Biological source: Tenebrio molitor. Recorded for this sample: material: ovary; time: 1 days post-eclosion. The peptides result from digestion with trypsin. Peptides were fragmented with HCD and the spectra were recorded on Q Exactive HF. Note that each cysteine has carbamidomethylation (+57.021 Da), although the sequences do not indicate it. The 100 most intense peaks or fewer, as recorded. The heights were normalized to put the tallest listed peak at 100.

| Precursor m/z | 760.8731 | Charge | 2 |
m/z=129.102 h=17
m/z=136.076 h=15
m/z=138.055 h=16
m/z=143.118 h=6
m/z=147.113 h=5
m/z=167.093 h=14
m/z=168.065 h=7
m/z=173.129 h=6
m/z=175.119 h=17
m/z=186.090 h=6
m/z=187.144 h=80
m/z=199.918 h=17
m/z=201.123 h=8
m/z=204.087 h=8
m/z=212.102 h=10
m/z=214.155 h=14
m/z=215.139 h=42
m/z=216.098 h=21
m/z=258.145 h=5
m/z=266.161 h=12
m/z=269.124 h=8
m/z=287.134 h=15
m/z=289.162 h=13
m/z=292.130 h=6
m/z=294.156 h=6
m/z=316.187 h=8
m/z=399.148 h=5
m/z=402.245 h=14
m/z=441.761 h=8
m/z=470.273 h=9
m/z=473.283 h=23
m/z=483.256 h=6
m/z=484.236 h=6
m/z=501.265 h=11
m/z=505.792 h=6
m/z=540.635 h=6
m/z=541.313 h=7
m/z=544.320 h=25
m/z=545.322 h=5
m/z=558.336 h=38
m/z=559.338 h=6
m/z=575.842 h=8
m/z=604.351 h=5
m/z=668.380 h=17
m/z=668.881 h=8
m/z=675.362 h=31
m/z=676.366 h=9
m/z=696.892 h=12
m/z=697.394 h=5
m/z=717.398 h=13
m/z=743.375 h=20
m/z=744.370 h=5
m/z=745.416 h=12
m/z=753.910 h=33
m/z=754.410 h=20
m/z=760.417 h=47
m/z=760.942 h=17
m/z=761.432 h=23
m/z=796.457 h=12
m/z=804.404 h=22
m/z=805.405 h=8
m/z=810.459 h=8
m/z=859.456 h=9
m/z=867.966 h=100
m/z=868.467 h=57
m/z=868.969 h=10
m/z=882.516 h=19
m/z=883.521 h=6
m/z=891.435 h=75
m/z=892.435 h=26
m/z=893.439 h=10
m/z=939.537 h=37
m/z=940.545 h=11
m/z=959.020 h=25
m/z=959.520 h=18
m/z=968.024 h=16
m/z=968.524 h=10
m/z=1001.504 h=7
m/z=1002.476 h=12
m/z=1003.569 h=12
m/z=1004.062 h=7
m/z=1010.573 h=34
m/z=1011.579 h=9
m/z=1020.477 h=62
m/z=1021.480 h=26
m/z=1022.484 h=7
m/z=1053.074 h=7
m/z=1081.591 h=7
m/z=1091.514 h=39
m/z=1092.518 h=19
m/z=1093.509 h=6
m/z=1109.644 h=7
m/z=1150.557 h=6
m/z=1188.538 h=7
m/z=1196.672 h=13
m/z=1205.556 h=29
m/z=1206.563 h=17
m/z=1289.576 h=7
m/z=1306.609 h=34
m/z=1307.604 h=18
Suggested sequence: TLTNAESEMAALNR (prob. 0.99)
Modifications: none | Calculated monoisotopic mass: 1519.7301 Da | Precursor mass error: +1.0 ppm | Cleavages seen: 12 of 13 | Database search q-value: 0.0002 | Precursor neutral mass: 1519.732 Da | Order not shown by the fragments: T1-L2
Annotation: 175.12 (y1), 187.14 (a2), 215.14 (b2), 216.10 (int TN), 269.12 (int TNA-H2O), 287.13 (int TNA), 289.16 (y2), 316.19 (b3), 402.25 (y3), 473.28 (y4), 483.26 (b5-H2O), 484.24 (b5-NH3), 501.27 (b5), 544.32 (y5), 545.32 (y5 isotope), 675.36 (y6), 676.37 (y6 isotope), 804.40 (y7), 805.41 (y7 isotope), 891.44 (y8), 892.44 (y8 isotope), 893.44 (y8 2nd isotope), 1002.48 (y9-H2O), 1020.48 (y9), 1021.48 (y9 isotope), 1022.48 (y9 2nd isotope), 1091.51 (y10), 1092.52 (y10 isotope), 1188.54 (y11-NH3), 1205.56 (y11), 1206.56 (y11 isotope), 1289.58 (y12-NH3), 1306.61 (y12), 1307.60 (y12 isotope)